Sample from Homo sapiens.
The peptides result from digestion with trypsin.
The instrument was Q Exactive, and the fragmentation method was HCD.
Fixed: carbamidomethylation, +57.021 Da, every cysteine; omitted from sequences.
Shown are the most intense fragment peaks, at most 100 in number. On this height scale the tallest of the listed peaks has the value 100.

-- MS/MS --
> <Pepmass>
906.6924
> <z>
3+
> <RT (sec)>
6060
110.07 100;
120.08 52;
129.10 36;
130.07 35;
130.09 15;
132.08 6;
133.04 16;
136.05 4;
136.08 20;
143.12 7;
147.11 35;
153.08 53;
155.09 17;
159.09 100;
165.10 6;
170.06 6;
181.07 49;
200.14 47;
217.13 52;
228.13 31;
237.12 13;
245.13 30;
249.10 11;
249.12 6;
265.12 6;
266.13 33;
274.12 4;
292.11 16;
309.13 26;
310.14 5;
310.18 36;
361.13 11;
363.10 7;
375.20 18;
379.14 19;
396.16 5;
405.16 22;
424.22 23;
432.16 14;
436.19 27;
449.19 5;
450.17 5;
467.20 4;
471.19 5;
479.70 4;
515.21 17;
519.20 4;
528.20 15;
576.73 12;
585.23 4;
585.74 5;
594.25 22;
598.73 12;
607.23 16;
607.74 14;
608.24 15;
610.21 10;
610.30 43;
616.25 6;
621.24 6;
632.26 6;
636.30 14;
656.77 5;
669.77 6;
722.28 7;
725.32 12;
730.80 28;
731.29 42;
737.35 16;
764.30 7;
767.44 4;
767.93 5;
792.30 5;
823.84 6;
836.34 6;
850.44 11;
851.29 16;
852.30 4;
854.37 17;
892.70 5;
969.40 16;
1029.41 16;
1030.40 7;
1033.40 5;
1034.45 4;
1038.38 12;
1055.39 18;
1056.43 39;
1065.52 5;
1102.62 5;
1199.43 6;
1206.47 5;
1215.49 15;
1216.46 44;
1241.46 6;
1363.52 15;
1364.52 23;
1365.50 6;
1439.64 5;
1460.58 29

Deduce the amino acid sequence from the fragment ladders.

The uncharged mass of the precursor at m/z 906.6924 (3+) is 2717.055 Da.

y series from the C-terminal end, starting value H2O + H+ (19.018):
y1 147.11: +128.09 = K
y2 310.18: +163.07 = Y
y3 424.22: +114.04 = N
y4 610.30: +186.08 = W
y5 725.32: +115.02 = D
y6 854.37: +129.05 = E
y7 969.40: +115.03 = D
y8 1056.43: +87.03 = S
y9 1216.46: +160.03 = C(+57.02)
y10 1363.52: +147.06 = F
y11 1460.58: +97.06 = P
Between the last y ion and the whole peptide (MH+): 1257.48 = a gap of unknown composition

We read the b series from the N-terminus, starting from a proton (1.007):
b1 181.07: +180.06 = H with the terminal +43.01
b2 309.13: +128.06 = Q
b3 396.16: +87.03 = S
b4 467.20: +71.04 = A

b 467.20 plus y 1460.58 differs from the neutral mass plus two protons by 791.29 = a gap of unknown composition

That gives (+43.01)-HQSA[gap 791.29]PFCSDEDWNYK; these steps do not settle the rest.

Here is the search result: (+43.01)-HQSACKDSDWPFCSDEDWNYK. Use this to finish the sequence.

The gap of 791.29 is C(+57.02)KDSDW, calculated 791.291.
Its calculated mass is 2717.055 Da, and the precursor gives 2717.055.

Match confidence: 0.90
Peaks accounted for:
* 147.11 = y1
* 310.18 = y2
* 424.22 = y3
* 610.30 = y4
* 725.32 = y5
* 854.37 = y6
* 969.40 = y7
* 1056.43 = y8
* 1216.46 = y9
* 1363.52 = y10
* 1460.58 = y11
* 730.80 = y11++
* 823.84 = y12++
* 181.07 = b1
* 309.13 = b2
* 396.16 = b3
* 467.20 = b4
* 129.10 = y1-H2O
* 130.09 = y1-NH3
* 1199.43 = y9-NH3
* 722.28 = y11-NH3++
* 292.11 = b2-NH3
* 379.14 = b3-NH3
* 449.19 = b4-H2O
* 450.17 = b4-NH3
* 610.21 = b5-NH3
* 1055.39 = b9-NH3
* 528.20 = b9-NH3++
* 1241.46 = b10-NH3
* 621.24 = b10-NH3++
* 669.77 = b11-NH3++
* 153.08 = a1
* 217.13 = internal PF-CO
* 245.13 = internal PF
* 363.10 = internal CSD
* 405.16 = internal PFC
* 110.07 = imm H
* 120.08 = imm F
* 133.04 = imm C(cam)
* 136.08 = imm Y
* 159.09 = imm W
* 731.29 = y11++ iso1
* 1364.52 = y10 iso1